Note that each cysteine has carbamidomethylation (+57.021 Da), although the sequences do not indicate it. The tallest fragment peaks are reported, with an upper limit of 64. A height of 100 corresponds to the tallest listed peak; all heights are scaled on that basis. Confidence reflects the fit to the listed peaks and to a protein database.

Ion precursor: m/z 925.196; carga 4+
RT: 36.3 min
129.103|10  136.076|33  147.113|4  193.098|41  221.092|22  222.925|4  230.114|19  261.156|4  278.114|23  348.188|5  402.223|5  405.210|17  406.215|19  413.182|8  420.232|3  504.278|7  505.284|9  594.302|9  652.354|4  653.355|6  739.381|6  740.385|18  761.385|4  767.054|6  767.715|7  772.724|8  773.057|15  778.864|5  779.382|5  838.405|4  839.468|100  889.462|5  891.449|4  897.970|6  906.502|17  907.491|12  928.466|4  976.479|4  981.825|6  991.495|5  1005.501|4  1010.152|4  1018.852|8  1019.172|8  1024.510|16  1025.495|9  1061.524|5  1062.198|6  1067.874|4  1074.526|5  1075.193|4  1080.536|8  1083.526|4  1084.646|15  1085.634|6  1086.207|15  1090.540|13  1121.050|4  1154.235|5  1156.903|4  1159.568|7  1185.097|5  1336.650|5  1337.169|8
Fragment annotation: {"230.114": "y2", "1090.540": "y10", "778.864": "y14^2", "1121.050": "y21^2", "1185.097": "y22^2", "1336.650": "y25^2", "891.449": "y25^3", "981.825": "y28^3", "1005.501": "y29^3", "1024.510": "y30^3", "1086.207": "y32^3", "1159.568": "y34^3", "221.092": "b2", "278.114": "b3", "193.098": "a2", "136.076": "immonium Y"}
Matches:
#1 GYGYGQGAGTLSTDKGESLGIKHEEAPGHRPTTNPN isolated at M+1: high, 85%
#2 GYGYGQ[Deamidated]GAGTLSTDKGESLGIKHEEAPGHRPTTNPN: very low, 5%
Share of listed intensity explained: 34% | Protein's organism: Homo sapiens | Residues the ladder does not order: G1-Y2, G5-Q6, G9-L11, S12-D14, G16-K22, H23-A26, P27-N34, P35-N36

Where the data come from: The sample under study is from Homo sapiens. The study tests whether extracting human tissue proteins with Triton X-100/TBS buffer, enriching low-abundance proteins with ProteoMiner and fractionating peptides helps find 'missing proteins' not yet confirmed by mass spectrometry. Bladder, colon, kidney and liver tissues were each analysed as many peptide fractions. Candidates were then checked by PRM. Sample conditions: material: liver tissue; method: LC-MS/MS, Q Exactive HF. These are HCD spectra.